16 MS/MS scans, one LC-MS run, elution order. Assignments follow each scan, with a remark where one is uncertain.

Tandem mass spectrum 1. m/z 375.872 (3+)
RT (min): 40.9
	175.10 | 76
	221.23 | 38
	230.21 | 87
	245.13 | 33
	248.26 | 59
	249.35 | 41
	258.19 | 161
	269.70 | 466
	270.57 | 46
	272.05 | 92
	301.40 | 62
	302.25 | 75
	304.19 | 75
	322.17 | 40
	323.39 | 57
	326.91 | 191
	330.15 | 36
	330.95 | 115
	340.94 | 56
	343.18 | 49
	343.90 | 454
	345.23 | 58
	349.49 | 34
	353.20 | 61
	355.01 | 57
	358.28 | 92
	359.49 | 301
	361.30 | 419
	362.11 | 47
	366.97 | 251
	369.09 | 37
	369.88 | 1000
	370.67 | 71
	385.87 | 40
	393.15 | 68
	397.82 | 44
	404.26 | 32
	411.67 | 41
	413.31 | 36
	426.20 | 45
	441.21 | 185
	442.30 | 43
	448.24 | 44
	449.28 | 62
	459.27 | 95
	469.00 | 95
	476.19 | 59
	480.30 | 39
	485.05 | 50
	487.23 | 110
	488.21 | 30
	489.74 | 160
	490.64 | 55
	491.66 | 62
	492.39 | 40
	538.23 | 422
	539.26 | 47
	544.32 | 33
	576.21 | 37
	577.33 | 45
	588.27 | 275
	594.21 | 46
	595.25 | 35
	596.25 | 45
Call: (tmt)-AWTPHER (80%); something else (20%)
Observed mass: 1124.594 Da
Annotation:
m/z 175.10: y1
m/z 269.70: y4^2
m/z 304.19: y2
m/z 369.88: prec-H2O^3
m/z 441.21: y3
m/z 442.30: y3 13C
m/z 459.27: a2
m/z 487.23: b2
m/z 488.21: b2 13C
m/z 538.23: y4
m/z 539.26: y4 13C
m/z 588.27: b3

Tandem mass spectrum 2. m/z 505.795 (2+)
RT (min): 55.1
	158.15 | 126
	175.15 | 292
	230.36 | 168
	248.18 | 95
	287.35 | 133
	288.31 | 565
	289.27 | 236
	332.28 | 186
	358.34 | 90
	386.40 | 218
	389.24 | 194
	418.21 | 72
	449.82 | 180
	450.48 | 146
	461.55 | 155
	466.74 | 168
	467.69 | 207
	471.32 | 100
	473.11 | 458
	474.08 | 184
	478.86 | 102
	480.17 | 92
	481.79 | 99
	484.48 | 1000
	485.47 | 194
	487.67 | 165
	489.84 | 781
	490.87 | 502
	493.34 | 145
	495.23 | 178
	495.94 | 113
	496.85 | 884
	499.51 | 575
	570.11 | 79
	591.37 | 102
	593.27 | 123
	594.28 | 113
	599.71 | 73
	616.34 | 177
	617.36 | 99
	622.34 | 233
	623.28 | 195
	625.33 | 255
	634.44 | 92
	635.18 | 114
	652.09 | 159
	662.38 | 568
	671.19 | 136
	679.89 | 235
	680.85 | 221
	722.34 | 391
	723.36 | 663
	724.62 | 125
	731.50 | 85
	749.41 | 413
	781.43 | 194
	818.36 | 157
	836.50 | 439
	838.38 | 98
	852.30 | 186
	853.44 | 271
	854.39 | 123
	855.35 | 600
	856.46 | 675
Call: (tmt)-GVLYSSR (80%); something else (20%)
Observed mass: 1009.575 Da
Annotation:
m/z 158.15: y1-NH3
m/z 175.15: y1
m/z 287.35: b1
m/z 358.34: a2
m/z 386.40: b2
m/z 471.32: a3
m/z 496.85: prec-H2O^2
m/z 499.51: b3
m/z 625.33: y5
m/z 662.38: b4
m/z 724.62: y6
m/z 731.50: b5-H2O
m/z 749.41: b5
m/z 836.50: b6

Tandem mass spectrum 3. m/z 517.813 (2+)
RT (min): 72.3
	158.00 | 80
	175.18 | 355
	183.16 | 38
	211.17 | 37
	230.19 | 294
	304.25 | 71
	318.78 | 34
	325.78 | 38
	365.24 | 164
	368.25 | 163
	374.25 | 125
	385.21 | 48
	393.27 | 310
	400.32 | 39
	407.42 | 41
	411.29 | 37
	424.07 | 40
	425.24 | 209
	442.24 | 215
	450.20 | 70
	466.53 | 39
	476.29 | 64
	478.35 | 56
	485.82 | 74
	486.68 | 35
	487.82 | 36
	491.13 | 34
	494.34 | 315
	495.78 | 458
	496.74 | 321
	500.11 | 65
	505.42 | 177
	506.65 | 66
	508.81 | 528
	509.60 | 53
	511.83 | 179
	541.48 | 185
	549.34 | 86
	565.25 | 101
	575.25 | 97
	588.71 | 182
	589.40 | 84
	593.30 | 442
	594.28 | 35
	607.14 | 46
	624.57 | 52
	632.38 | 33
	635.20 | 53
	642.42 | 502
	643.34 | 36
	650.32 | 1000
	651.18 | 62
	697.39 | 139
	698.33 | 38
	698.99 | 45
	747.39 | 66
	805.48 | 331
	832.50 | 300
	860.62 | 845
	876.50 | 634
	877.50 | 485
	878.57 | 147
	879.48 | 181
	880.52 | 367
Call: (tmt)-YTVGPLR (95%)
PTMs: a TMT 6/10/11-plex tag on the N-terminus
Protein's organism: Paratrimastix pyriformis
Observed mass: 1033.611 Da
Residues the ladder does not order: none
Annotation:
m/z 158.00: y1-NH3
m/z 175.18: y1
m/z 365.24: a1
m/z 368.25: y3-NH3
m/z 385.21: y3
m/z 393.27: b1
m/z 425.24: y4-NH3
m/z 442.24: y4
m/z 476.29: b2-H2O
m/z 494.34: b2
m/z 508.81: prec-H2O^2
m/z 541.48: y5
m/z 565.25: a3
m/z 575.25: b3-H2O
m/z 593.30: b3
m/z 594.28: b3 13C
m/z 624.57: y6-H2O
m/z 632.38: b4-H2O
m/z 642.42: y6
m/z 643.34: y6 13C
m/z 650.32: b4
m/z 651.18: b4 13C
m/z 747.39: b5
m/z 860.62: b6

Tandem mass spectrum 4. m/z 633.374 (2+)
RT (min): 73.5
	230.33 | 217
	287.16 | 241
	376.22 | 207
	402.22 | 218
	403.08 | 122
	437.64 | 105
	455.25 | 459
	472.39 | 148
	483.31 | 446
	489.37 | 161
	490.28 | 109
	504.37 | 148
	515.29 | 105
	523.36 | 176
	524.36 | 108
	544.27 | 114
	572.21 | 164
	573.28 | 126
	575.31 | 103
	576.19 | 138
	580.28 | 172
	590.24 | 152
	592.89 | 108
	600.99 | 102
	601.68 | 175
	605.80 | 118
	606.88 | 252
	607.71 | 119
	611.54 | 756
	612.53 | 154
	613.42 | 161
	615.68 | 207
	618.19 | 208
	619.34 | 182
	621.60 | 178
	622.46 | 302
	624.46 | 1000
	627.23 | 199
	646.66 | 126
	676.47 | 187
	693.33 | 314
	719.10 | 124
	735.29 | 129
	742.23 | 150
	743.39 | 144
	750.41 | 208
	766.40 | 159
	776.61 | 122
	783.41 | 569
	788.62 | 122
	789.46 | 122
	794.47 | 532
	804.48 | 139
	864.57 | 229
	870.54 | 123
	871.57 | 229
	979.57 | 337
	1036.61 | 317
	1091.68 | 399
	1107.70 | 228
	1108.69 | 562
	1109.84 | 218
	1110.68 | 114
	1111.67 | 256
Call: (tmt)-GPVPLTPAER (85%); something else (15%)
PTMs: a TMT 6/10/11-plex tag on the N-terminus
Protein's organism: Paratrimastix pyriformis
Observed mass: 1264.733 Da
Residues the ladder does not order: P2-V3, P7-E9
Annotation:
m/z 287.16: b1
m/z 455.25: a3
m/z 483.31: b3
m/z 573.28: y5
m/z 580.28: b4
m/z 624.46: prec-H2O^2
m/z 693.33: b5
m/z 783.41: y7
m/z 794.47: b6
m/z 979.57: y9
m/z 1091.68: b9

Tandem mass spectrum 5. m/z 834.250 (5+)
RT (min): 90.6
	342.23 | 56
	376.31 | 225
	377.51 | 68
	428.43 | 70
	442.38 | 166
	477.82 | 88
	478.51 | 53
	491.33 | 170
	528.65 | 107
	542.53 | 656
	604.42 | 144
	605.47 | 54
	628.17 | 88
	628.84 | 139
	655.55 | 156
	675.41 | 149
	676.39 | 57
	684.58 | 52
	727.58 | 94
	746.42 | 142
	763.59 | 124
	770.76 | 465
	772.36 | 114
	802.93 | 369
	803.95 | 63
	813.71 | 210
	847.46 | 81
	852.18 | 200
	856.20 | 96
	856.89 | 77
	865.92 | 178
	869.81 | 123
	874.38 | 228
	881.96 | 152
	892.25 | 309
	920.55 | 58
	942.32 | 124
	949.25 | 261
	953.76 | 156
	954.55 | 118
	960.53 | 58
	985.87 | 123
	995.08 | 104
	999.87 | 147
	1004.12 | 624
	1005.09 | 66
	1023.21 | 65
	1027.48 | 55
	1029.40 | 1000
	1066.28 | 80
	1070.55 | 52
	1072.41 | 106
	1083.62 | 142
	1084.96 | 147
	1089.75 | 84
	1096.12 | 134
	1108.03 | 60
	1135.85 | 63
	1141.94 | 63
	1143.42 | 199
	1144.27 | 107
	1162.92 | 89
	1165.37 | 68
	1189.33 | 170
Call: (tmt)-RAPEAEAEPESEK(tmt)PAEEEAPK(tmt)DELTAAIDK(tmt) (99%)
PTMs: a TMT 6/10/11-plex tag on the N-terminus, a TMT 6/10/11-plex tag on K13, a TMT 6/10/11-plex tag on K21 and a TMT 6/10/11-plex tag on K30
Protein's organism: Paratrimastix pyriformis
Observed mass: 4166.214 Da
Residues the ladder does not order: R1-E4, A5-E6, P9-E10, S11-E12, P14-E17, A19-P20, K21-D22
Annotation:
m/z 342.23: b4^2
m/z 376.31: y1
m/z 442.38: b6^2
m/z 477.82: b7^2
m/z 491.33: y2
m/z 542.53: b8^2
m/z 604.42: y3
m/z 605.47: y3 13C
m/z 655.55: b10^2
m/z 675.41: y4
m/z 676.39: y4 13C
m/z 746.42: y5
m/z 763.59: b12^2
m/z 770.76: b17^3
m/z 813.71: b18^3
m/z 847.46: y6
m/z 869.81: b20^3
m/z 942.32: b13^2
m/z 953.76: y20^3
m/z 960.53: y7
m/z 1083.62: b8
m/z 1089.75: y8
m/z 1143.42: y17^2

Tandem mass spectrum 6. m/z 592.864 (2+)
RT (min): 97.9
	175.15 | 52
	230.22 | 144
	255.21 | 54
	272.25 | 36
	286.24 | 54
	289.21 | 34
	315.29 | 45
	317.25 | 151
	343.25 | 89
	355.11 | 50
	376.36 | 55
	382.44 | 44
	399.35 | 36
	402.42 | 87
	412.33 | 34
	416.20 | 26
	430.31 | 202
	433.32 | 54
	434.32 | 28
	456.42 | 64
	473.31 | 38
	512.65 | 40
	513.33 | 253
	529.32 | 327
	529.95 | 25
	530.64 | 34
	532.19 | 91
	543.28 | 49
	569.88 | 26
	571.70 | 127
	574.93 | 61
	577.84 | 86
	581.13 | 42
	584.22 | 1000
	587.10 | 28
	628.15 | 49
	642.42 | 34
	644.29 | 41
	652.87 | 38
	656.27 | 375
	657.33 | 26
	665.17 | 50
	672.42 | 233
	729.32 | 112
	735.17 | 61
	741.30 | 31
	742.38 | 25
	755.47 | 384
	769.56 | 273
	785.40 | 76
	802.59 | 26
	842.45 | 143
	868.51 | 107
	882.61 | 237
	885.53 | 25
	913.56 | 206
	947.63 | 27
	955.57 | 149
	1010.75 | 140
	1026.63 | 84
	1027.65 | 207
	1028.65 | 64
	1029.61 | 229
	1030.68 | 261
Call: (tmt)-LLSELQPR (95%)
PTMs: a TMT 6/10/11-plex tag on the N-terminus
Protein's organism: Paratrimastix pyriformis
Observed mass: 1183.713 Da
Residues the ladder does not order: none
Annotation:
m/z 175.15: y1
m/z 255.21: y2-NH3
m/z 272.25: y2
m/z 315.29: a1
m/z 343.25: b1
m/z 456.42: b2
m/z 513.33: y4
m/z 543.28: b3
m/z 584.22: prec-H2O^2
m/z 642.42: y5
m/z 672.42: b4
m/z 729.32: y6
m/z 785.40: b5
m/z 842.45: y7
m/z 885.53: a6
m/z 913.56: b6
m/z 1010.75: b7

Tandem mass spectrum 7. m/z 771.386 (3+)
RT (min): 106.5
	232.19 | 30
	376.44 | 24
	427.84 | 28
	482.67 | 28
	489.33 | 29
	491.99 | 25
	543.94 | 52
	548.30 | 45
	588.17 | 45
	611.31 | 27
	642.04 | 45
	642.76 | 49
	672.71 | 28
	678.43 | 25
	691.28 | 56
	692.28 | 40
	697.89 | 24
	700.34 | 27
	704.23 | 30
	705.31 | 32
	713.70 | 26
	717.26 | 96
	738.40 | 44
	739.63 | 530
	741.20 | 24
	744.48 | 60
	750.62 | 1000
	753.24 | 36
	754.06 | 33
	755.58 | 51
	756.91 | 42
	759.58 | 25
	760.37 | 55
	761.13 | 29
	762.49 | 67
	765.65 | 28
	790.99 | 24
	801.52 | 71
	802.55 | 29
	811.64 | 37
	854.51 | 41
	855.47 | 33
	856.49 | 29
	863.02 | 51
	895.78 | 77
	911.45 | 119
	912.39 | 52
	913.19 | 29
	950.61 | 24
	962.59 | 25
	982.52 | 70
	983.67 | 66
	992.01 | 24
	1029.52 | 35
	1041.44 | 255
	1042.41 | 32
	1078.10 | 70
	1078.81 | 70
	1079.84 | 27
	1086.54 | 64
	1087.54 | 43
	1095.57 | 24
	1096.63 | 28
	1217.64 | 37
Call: no confident match
Observed mass: 2311.136 Da

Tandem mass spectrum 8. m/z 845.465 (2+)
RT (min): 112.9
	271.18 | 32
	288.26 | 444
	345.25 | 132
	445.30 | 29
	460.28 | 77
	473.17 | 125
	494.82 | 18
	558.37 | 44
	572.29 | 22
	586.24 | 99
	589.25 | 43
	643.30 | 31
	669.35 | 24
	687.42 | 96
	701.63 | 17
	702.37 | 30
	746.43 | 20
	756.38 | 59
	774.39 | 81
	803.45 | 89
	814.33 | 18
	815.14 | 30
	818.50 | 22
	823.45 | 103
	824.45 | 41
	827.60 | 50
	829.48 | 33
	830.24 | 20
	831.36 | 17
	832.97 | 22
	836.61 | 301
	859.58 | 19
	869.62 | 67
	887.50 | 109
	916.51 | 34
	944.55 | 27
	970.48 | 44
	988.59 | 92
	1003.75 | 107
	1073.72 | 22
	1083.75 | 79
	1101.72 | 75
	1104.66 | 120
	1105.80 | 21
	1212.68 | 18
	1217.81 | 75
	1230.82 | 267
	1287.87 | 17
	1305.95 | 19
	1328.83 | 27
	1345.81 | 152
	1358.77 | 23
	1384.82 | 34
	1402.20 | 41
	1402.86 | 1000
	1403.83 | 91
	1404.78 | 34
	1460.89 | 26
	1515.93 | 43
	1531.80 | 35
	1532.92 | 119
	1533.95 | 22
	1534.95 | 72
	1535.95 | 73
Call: no confident match
Observed mass: 1688.915 Da

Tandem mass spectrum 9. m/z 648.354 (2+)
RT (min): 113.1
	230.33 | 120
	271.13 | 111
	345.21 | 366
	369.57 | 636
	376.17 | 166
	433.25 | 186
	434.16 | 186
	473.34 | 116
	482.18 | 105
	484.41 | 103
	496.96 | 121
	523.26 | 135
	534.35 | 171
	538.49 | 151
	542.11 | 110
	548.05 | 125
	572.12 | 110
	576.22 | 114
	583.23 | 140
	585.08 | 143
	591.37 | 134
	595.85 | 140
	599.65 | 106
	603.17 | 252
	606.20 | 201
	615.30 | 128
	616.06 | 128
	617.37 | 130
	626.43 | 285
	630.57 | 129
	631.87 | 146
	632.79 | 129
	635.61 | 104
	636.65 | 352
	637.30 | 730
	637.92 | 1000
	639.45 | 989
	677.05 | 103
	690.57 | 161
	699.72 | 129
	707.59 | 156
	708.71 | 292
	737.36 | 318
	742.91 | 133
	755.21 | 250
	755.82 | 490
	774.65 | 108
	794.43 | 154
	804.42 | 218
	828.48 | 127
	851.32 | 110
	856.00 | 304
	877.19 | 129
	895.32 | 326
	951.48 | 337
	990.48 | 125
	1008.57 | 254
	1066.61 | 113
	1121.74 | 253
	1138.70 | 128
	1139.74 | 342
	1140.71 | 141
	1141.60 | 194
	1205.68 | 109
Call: (tmt)-DFNMGTLLR (98%)
PTMs: a TMT 6/10/11-plex tag on the N-terminus
Protein's organism: Paratrimastix pyriformis
Observed mass: 1294.693 Da
Residues the ladder does not order: L8-R9
Annotation:
m/z 271.13: y2-NH3 or y5-H2O^2
m/z 345.21: b1
m/z 606.20: b3
m/z 639.45: prec-H2O^2
m/z 737.36: b4
m/z 794.43: b5
m/z 804.42: y7
m/z 895.32: b6
m/z 951.48: y8
m/z 990.48: b7-H2O
m/z 1008.57: b7

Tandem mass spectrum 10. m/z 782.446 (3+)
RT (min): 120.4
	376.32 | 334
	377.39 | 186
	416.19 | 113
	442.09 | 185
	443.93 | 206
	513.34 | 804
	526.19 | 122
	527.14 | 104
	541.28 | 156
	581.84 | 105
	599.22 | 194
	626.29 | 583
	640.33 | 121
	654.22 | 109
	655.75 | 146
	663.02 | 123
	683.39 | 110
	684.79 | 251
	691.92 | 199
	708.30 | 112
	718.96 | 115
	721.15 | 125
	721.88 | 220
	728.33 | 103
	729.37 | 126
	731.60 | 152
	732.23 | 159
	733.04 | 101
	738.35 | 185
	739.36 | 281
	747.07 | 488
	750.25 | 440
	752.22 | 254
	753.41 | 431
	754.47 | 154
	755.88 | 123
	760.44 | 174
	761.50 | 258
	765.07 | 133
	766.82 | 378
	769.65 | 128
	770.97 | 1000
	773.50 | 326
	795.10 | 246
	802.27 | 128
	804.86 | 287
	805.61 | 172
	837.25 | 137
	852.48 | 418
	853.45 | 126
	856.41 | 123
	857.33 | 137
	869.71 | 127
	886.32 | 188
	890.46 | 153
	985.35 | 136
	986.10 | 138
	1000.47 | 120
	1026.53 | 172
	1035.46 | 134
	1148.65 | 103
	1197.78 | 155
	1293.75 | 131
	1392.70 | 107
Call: (tmt)-LPLTTPTPTSDPRLRGHTR (30%); something else (70%)
Observed mass: 2344.316 Da
Annotation:
m/z 626.29: y5
m/z 654.22: b4
m/z 739.36: y6
m/z 747.07: y13^2
m/z 852.48: b6
m/z 853.45: b6 13C
m/z 1035.46: b17^2
m/z 1392.70: y12

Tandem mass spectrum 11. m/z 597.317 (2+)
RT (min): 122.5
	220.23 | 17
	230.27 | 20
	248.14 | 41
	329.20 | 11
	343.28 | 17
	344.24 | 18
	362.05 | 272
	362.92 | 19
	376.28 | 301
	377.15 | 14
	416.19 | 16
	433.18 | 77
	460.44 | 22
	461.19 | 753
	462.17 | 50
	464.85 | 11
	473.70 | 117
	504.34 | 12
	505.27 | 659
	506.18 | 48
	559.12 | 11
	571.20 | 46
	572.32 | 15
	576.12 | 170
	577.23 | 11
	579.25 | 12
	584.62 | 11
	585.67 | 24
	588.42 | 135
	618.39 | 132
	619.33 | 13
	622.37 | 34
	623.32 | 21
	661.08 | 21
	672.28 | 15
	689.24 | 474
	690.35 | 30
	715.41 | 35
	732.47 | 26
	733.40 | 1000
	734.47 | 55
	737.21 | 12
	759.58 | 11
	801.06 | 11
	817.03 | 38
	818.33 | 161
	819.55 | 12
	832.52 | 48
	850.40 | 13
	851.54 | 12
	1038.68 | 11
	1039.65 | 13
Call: unassigned
Observed mass: 1192.619 Da

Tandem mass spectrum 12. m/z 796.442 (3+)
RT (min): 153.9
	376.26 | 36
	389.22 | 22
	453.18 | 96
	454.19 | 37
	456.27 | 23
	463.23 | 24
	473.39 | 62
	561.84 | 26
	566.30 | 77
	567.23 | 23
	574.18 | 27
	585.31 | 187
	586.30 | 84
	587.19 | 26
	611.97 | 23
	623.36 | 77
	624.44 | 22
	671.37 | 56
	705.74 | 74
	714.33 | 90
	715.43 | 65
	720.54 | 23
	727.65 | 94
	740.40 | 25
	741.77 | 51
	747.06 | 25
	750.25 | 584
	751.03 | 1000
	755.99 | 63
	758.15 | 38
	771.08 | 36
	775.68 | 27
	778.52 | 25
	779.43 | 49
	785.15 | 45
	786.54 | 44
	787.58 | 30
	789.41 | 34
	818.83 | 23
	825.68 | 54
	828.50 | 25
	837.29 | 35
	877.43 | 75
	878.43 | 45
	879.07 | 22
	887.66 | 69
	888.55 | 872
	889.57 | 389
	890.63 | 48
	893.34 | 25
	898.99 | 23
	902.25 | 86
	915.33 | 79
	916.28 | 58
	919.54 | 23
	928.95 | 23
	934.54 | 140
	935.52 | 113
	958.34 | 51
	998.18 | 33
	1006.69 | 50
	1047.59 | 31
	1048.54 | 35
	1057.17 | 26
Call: (tmt)-LIEFGVPPEELGYEPVLTR (98%)
PTMs: a TMT 6/10/11-plex tag on the N-terminus
Protein's organism: Paratrimastix pyriformis
Observed mass: 2386.304 Da
Residues the ladder does not order: L1-I2, E3-G5, P7-L11, E14-V16, L17-R19
Annotation:
m/z 389.22: y3
m/z 456.27: b2
m/z 585.31: y5 or b3
m/z 714.33: y6
m/z 727.65: b11^2
m/z 750.25: y13^2
m/z 789.41: b5
m/z 877.43: y7
m/z 878.43: y7 13C
m/z 888.55: b6
m/z 889.57: b6 13C
m/z 902.25: y16^2 or b14^2
m/z 934.54: y8

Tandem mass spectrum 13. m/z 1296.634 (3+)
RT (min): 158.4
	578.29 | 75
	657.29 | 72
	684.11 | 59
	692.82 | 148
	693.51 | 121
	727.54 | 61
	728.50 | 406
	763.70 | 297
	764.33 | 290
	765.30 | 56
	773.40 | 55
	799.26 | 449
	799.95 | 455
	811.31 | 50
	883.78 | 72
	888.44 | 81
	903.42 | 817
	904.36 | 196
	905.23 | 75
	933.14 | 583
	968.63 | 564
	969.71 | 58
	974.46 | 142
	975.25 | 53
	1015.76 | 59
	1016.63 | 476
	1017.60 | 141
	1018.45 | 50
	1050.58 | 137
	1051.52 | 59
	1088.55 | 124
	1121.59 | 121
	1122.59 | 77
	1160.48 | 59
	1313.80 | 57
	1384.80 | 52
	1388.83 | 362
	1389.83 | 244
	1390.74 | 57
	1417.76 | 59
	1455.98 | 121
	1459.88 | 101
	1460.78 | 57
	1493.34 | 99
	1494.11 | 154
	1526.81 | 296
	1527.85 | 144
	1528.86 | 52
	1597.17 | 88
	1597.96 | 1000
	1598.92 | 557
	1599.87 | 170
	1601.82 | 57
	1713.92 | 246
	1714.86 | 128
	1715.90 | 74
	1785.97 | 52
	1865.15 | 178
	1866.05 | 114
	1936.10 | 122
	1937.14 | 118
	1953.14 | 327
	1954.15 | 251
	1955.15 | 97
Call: no confident match
Observed mass: 3886.880 Da

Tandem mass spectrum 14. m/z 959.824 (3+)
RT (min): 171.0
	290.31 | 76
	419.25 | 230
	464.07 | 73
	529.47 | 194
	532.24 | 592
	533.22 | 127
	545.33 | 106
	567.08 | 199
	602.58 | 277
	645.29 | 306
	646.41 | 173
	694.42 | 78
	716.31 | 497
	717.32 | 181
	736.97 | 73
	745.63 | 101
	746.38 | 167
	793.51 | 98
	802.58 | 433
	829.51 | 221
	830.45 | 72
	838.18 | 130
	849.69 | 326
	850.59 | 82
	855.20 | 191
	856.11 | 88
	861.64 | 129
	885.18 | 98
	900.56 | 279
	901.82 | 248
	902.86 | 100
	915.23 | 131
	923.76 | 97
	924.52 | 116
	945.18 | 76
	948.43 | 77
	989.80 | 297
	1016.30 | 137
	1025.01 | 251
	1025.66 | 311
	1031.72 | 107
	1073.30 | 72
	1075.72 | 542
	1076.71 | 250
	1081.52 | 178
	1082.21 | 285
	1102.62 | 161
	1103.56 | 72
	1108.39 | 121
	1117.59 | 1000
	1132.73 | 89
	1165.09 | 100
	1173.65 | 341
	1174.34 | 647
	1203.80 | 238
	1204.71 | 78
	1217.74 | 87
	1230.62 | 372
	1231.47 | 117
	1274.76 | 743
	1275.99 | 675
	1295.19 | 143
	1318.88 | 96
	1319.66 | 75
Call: (tmt)-LMATNTTLGADNGIGDAMALAILEDR at M+1 (90%)
PTMs: a TMT 6/10/11-plex tag on the N-terminus
Observed mass: 2876.450 Da (M+1 peak)
Residues the ladder does not order: L1-A3, T4-T6, T7-L8, N12-G13, D25-R26
Annotation:
m/z 290.31: y2
m/z 419.25: y3
m/z 532.24: y4
m/z 533.22: y4 13C
m/z 545.33: b3
m/z 645.29: y5
m/z 694.42: y13^2
m/z 716.31: y6
m/z 717.32: y6 13C
m/z 745.63: b13^2
m/z 829.51: y7
m/z 861.64: b6
m/z 900.56: y8
m/z 901.82: y18^2
m/z 923.76: b17^2
m/z 1031.72: y9
m/z 1075.72: b8
m/z 1076.71: b8 13C
m/z 1081.52: b20^2
m/z 1102.62: y10
m/z 1103.56: y10 13C
m/z 1132.73: b9
m/z 1203.80: b10
m/z 1204.71: b10 13C
m/z 1217.74: y11
m/z 1274.76: y12
m/z 1318.88: b11

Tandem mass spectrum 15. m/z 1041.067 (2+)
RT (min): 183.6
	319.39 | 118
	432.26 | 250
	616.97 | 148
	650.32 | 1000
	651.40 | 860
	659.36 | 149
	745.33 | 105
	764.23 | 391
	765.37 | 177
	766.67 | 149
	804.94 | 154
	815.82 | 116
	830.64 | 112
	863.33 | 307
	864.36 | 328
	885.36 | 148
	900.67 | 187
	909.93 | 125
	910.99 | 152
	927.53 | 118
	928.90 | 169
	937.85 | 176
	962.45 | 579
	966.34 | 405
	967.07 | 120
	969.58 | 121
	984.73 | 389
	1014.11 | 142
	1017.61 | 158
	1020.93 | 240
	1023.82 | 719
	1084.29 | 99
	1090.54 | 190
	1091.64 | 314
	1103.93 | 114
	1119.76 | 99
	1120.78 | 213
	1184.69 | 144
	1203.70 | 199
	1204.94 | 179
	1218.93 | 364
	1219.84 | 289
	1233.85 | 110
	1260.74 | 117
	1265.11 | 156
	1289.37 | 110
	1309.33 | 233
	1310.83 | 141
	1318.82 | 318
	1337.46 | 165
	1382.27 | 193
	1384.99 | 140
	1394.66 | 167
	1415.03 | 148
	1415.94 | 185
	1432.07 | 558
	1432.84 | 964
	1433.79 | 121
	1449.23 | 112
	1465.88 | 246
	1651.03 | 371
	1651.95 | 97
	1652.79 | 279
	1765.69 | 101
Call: (tmt)-SDGQFVVQILDGFLSAR (95%)
PTMs: a TMT 6/10/11-plex tag on the N-terminus
Protein's organism: Paratrimastix pyriformis
Observed mass: 2080.119 Da
Residues the ladder does not order: S1-D2, G3-F5, L10-D11, G12-R17
Annotation:
m/z 432.26: b2
m/z 650.32: y6
m/z 659.36: y12^2
m/z 764.23: b5
m/z 863.33: b6
m/z 962.45: b7
m/z 1090.54: b8
m/z 1119.76: y10
m/z 1203.70: b9
m/z 1218.93: y11
m/z 1219.84: y11 13C

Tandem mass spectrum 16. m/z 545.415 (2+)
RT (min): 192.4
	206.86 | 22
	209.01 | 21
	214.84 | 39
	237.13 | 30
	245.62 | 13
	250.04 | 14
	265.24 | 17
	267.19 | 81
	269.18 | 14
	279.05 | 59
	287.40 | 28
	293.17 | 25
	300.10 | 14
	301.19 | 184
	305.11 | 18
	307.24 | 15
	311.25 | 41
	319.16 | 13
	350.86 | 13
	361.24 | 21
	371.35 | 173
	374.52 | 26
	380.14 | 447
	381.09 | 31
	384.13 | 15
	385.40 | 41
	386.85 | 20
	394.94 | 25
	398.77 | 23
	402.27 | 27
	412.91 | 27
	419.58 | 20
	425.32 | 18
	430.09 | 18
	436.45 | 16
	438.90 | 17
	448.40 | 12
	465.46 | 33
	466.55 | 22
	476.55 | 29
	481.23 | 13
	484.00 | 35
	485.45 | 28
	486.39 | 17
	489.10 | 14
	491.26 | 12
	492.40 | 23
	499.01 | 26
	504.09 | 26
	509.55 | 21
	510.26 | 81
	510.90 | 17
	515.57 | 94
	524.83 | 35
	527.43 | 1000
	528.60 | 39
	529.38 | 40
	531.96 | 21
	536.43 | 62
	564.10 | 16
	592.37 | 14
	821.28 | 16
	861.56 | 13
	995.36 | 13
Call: unassigned
Observed mass: 1088.815 Da

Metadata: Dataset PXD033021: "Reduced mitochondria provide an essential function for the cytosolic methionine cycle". The sample was taken from Paratrimastix pyriformis. The sample: material: cells; tmt channels: differential centrifugation subcellular fractions (LOPIT). Peptides were produced with trypsin as the protease. For these measurements the instrument was Orbitrap Fusion and fragmentation was done by CID. The fragment scans are low resolution (about ±0.5 m/z).